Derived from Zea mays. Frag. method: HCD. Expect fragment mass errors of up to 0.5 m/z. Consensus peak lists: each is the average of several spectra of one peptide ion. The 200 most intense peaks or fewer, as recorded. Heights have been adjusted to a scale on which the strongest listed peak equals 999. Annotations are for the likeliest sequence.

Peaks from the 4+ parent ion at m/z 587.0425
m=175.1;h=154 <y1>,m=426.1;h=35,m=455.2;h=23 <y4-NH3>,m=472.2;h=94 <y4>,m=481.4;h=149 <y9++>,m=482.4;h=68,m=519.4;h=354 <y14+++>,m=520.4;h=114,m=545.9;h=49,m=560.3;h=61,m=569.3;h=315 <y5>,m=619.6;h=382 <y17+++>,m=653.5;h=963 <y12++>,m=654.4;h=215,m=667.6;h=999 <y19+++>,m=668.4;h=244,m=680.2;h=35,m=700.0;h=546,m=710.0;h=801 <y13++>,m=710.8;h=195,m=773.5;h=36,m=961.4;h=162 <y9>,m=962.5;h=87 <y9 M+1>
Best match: ETN(deam)GSNGEHISTRPPPTPSPLR
Match confidence: 0.45
Alternatives: ETNGSN(deam)GEHISTRPPPTPSPLR, probability 0.45